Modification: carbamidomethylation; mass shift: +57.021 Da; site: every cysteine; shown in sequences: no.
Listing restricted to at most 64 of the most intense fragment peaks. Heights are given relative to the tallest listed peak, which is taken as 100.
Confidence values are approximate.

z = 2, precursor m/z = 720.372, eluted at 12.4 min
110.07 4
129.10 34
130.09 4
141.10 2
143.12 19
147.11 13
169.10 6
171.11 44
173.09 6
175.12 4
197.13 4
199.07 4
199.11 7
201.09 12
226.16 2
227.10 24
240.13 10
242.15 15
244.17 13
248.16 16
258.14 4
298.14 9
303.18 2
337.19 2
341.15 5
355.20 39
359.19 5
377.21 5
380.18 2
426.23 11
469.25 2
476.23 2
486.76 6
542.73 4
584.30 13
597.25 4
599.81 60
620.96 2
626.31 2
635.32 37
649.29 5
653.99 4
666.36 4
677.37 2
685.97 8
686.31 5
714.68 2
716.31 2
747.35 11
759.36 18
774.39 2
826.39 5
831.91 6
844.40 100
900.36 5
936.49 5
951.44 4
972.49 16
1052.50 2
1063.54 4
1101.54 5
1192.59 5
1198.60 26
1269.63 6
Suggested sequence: AVAPEKPPASDETK
Assignment confidence: 0.99
Not ruled out: -
Molecular formula: C62H102N16O23 | Monoisotopic mass: 1438.7304 Da | Protein match: Myristoylated alanine-rich C-kinase substrate (MARCKS, P29966)
Assignments: 129.10 y1-H2O; 130.09 y1-NH3; 141.10 int(AP-CO); 143.12 a2; 147.11 y1; 169.10 int(AP); 171.11 b2; 199.11 int(PE-CO); 226.16 int(KP); 227.10 int(PE); 240.13 int(EK-H2O); 242.15 b3; 248.16 y2; 258.14 int(EK); 298.14 int(APE); 337.19 int(PEK-H2O); 355.20 int(PEK); 359.19 y3-H2O; 377.21 y3; 426.23 int(APEK); 486.76 y9^2; 597.25 int(PPASDE); 599.81 y11^2; 626.31 y12-H2O^2; 635.32 y12^2; 747.35 y7; 826.39 y8-H2O; 844.40 y8; 972.49 y9; 1063.54 b11; 1101.54 y10; 1192.59 b12; 1198.60 y11; 1269.63 y12

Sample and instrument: The sample under study is from Homo sapiens. Fragmentation used: HCD.